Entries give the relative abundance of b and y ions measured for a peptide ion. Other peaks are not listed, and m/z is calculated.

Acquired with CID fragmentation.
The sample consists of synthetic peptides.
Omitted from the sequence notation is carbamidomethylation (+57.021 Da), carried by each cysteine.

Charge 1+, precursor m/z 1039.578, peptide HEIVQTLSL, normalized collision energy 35
332.218:3 = y3
380.193:74 = b3
433.266:6 = y4
479.261:163 = b4
561.324:25 = y5
607.320:213 = b5
660.393:40 = y6
708.367:234 = b6
773.477:12 = y7
821.452:1000 = b7
902.519:9 = y8
908.484:577 = b8

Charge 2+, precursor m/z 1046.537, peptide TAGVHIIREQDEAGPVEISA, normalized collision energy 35
329.182:1 = b4
419.214:6 = y4
466.241:23 = b5
518.282:2 = y5
553.309:2 = b10^2+
579.325:53 = b6
610.823:14 = b11^2+
615.335:44 = y6
672.356:63 = y7
675.344:19 = b12^2+
692.409:40 = b7
700.836:1 = y13^2+
710.863:56 = b13^2+
739.373:75 = b14^2+
743.393:35 = y8
757.378:2 = y14^2+
787.900:68 = b15^2+
837.434:202 = b16^2+
848.510:47 = b8
872.436:59 = y9
882.450:56 = y16^2+
901.955:1000 = b17^2+
931.984:6 = y17^2+
958.497:889 = b18^2+
960.495:47 = y18^2+
977.553:41 = b9
987.463:27 = y10
996.013:8 = y19^2+
1002.013:333 = b19^2+
1105.611:91 = b10
1115.521:10 = y11
1220.638:201 = b11
1244.564:11 = y12
1349.681:160 = b12
1400.665:67 = y13
1420.718:289 = b13
1477.739:163 = b14
1513.749:71 = y14
1574.792:3 = b15
1626.833:32 = y15
1673.861:32 = b16
1763.892:14 = y16
1802.903:4 = b17
1915.987:1 = b18
1919.982:1 = y18

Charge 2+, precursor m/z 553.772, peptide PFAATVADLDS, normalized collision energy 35
221.077:133 = y2
245.128:62 = b2
316.166:113 = b3
334.161:65 = y3
387.203:102 = b4
449.188:466 = y4
488.250:146 = b5
520.225:707 = y5
587.319:1000 = b6
619.293:133 = y6
658.356:562 = b7
720.341:90 = y7
773.383:305 = b8
791.378:49 = y8
862.415:25 = y9
886.467:387 = b9
1001.494:285 = b10
1009.484:5 = y10

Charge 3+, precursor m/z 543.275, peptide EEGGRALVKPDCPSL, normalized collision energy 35
219.134:37 = y2
259.092:51 = b2
265.122:3 = b5^2+
316.114:710 = b3
316.187:710 = y3
357.182:19 = b7^2+
373.135:35 = b4
406.717:35 = b8^2+
408.700:44 = y7^2+
458.234:63 = y8^2+
470.764:85 = b9^2+
476.217:68 = y4
519.291:40 = b10^2+
529.237:43 = b5
576.804:117 = b11^2+
591.244:12 = y5
600.274:73 = b6
656.819:367 = b12^2+
656.856:367 = y12^2+
685.366:946 = y13^2+
688.297:359 = y6
705.346:78 = b13^2+
713.358:32 = b7
748.862:1000 = b14^2+
749.888:277 = y14^2+
812.426:76 = b8
816.392:156 = y7
915.460:109 = y8
940.521:3 = b9
1028.544:8 = y9
1152.601:7 = b11

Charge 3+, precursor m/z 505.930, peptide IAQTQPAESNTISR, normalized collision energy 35
175.119:19 = y1
185.128:41 = b2
188.121:6 = y3^2+
238.645:8 = y4^2+
262.151:51 = y2
295.666:17 = y5^2+
313.187:14 = b3
339.182:42 = y6^2+
375.235:94 = y3
403.704:30 = y7^2+
414.235:21 = b4
476.283:242 = y4
487.749:1000 = y9^2+
542.293:98 = b5
551.778:14 = y10^2+
590.326:47 = y5
602.302:55 = y11^2+
639.346:17 = b6
666.331:349 = y12^2+
677.358:43 = y6
701.850:20 = y13^2+
710.383:22 = b7
806.400:59 = y7
839.426:8 = b8
877.437:2 = y8
974.490:5 = y9
1203.596:1 = y11

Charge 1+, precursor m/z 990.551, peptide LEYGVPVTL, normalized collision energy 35
406.197:17 = b3
429.271:1000 = y4
463.219:21 = b4
528.339:19 = y5
562.287:232 = b5
585.361:38 = y6
659.340:43 = b6
748.424:216 = y7
758.408:337 = b7
859.456:327 = b8
877.467:65 = y8

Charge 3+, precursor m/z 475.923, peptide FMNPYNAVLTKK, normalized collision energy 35
138.108:1 = y2^2+
147.113:4 = y1
245.173:4 = y4^2+
275.208:4 = y2
279.116:84 = b2
294.708:8 = y5^2+
330.226:5 = y6^2+
376.255:14 = y3
387.248:6 = y7^2+
393.159:29 = b3
489.340:42 = y4
490.212:13 = b4
517.306:216 = y9^2+
574.327:1000 = y10^2+
588.408:20 = y5
639.847:188 = y11^2+
640.329:188 = b11^2+
653.275:5 = b5
659.445:13 = y6
767.318:9 = b6
773.488:11 = y7
838.355:16 = b7
936.551:2 = y8
937.424:3 = b8
1033.604:2 = y9
1050.508:1 = b9
1151.555:1 = b10

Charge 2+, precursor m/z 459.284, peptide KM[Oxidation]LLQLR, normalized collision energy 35
175.119:72 = y1
265.176:8 = y4^2+
276.138:60 = b2
288.203:65 = y2
321.719:8 = y5^2+
372.228:50 = b6^2+
389.222:35 = b3
395.236:108 = y6^2+
416.262:157 = y3
502.306:35 = b4
529.346:274 = y4
630.364:28 = b5
642.430:757 = y5
743.448:52 = b6
789.465:1000 = y6

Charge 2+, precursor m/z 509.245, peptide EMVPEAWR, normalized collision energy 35
175.119:40 = y1
261.090:62 = b2
329.669:831 = y5^2+
360.159:165 = b3
361.198:76 = y2
379.203:50 = y6^2+
432.235:41 = y3
561.278:12 = y4
586.254:4 = b5
657.291:9 = b6
658.331:1000 = y5
757.399:99 = y6
843.371:3 = b7
888.440:2 = y7

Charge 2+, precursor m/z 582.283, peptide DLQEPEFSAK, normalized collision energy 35
218.150:27 = y2
229.118:118 = b2
291.150:2 = y5^2+
305.182:90 = y3
339.676:115 = y6^2+
357.177:180 = b3
404.198:2 = y7^2+
452.250:55 = y4
468.227:898 = y8^2+
486.219:512 = b4
524.769:69 = y9^2+
583.272:1 = b5
678.346:1000 = y6
712.315:26 = b6
807.388:799 = y7
859.383:102 = b7
935.447:333 = y8
946.415:43 = b8
1017.452:43 = b9
1048.531:3 = y9

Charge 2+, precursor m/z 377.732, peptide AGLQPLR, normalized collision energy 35
129.066:29 = b2
175.119:124 = y1
242.150:416 = b3
257.161:81 = y4^2+
288.203:11 = y2
313.703:372 = y5^2+
342.214:143 = y6^2+
370.208:482 = b4
385.256:1000 = y3
467.261:7 = b5
513.314:601 = y4
580.345:50 = b6
626.398:46 = y5
683.420:32 = y6

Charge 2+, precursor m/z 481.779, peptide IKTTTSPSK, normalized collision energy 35
147.113:102 = y1
234.145:28 = y2
242.186:295 = b2
260.142:57 = y5^2+
273.168:21 = b5^2+
331.198:157 = y3
343.234:66 = b3
361.190:40 = y7^2+
365.211:36 = b7^2+
408.727:146 = b8^2+
418.230:117 = y4
425.237:319 = y8^2+
444.282:82 = b4
519.277:63 = y5
545.329:209 = b5
620.325:179 = y6
632.361:129 = b6
721.373:1000 = y7
729.414:10 = b7
816.446:579 = b8
849.468:45 = y8

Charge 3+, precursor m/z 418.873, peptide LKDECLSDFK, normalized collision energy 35
147.113:17 = y1
147.594:17 = y2^2+
179.110:3 = b3^2+
205.108:3 = y3^2+
242.186:74 = b2
243.632:23 = b4^2+
294.181:877 = y2
305.166:66 = y5^2+
323.647:283 = b5^2+
357.213:91 = b3
380.189:269 = b6^2+
385.181:68 = y6^2+
409.208:140 = y3
423.705:17 = b7^2+
449.702:7 = y7^2+
481.218:611 = b8^2+
486.256:63 = b4
496.240:1000 = y4
507.216:79 = y8^2+
554.753:26 = b9^2+
571.263:522 = y9^2+
609.324:251 = y5
646.286:237 = b5
759.371:68 = b6
769.355:17 = y6
846.403:5 = b7
898.398:1 = y7
961.430:4 = b8
1013.424:3 = y8